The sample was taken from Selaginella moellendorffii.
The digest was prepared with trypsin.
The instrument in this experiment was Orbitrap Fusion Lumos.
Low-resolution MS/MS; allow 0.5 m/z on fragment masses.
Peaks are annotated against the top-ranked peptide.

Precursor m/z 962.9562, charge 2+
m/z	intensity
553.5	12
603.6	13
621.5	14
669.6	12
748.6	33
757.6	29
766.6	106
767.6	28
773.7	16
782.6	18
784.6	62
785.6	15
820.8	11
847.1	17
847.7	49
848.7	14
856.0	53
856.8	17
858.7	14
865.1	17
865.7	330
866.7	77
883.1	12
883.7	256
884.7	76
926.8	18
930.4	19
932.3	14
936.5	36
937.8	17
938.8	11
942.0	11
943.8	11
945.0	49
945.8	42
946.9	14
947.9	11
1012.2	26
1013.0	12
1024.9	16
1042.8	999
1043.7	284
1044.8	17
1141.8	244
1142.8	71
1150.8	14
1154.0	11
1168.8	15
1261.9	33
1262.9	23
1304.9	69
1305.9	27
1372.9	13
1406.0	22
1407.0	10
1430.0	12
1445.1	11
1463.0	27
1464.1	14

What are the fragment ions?
1042.8 y10+, 865.7 b8-H2O+, 1043.7 y10+ 13C, 883.7 b8+, 1141.8 y11+, 766.6 b7-H2O+, 884.7 b8+ 13C, 1142.8 y11+ 13C, 1304.9 y12+, 784.6 b7+, 757.6 y7+, 1463.0 y14+, 1305.9 y12+ 13C, 1406.0 y13+, 785.6 b7+ 13C, 1464.1 y14+ 13C, 1407.0 y13+ 13C

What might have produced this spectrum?
DVFTGTYVPSTGFTGGYR
ID confidence: 0.99
Competing matches: -

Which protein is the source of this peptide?
etheroleic acid synthase (CYP74K1, D8S625), residues 88 to 105; number of other genes with the same peptide: 1.

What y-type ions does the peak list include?
y7, y10, y11, y12, y13 and y14.

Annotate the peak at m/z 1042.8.
m/z 1042.8 = y10+; the last 10 residues (PSTGFTGGYR), charge 1+.

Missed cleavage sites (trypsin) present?
None present.